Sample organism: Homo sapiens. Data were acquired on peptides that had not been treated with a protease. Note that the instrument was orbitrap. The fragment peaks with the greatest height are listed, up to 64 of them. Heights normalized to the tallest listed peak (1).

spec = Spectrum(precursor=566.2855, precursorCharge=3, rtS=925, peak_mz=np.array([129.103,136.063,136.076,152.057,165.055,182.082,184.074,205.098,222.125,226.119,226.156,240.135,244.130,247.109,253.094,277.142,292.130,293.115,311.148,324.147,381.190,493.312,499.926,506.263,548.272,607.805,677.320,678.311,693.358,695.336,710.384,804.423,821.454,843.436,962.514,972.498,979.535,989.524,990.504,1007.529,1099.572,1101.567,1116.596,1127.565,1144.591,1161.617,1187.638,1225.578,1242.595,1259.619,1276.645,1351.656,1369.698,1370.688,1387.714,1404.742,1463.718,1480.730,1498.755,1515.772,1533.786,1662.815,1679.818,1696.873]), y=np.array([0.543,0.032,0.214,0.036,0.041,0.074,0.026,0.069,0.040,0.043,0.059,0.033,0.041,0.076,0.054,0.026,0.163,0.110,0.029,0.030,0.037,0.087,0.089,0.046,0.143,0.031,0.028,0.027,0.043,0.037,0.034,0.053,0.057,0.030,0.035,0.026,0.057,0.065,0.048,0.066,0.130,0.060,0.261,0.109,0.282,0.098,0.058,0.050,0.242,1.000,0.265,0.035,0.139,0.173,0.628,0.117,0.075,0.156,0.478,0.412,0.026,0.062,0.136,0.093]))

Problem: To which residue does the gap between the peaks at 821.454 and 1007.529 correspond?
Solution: Peak-to-peak difference 186.075; matches tryptophan (W), residue mass 186.079.

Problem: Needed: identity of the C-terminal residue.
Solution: Tyrosine, Y.

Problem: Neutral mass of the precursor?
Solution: The value is 1695.835 Da, the product of (m/z − 1.00728) and 3.

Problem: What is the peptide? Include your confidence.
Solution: HRRDQKWHDKQY
P(correct): 99%

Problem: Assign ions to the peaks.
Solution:
imm Y	136.076
y_1	182.082
int(DK)	244.130
int(HD)	253.094
b_2-NH3	277.142
y_2-H2O	292.130
y_2-NH3	293.115
int(WH)	324.147
int(HDK)	381.190
b_4-NH3	548.272
b_5	693.358
b_6-NH3	804.423
b_6	821.454
a_7	979.535
b_7-H2O	989.524
b_7-NH3	990.504
b_7	1007.529
a_8	1116.596
b_8-NH3	1127.565
b_8	1144.591
b_9-NH3	1242.595
b_9	1259.619
b_10-H2O	1369.698
b_10-NH3	1370.688
b_10	1387.714
b_11-NH3	1498.755
b_11	1515.772

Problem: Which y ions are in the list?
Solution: y1.

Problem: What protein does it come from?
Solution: Small ribosomal subunit protein uS12 (RPS23, P62266), residues 16 to 27.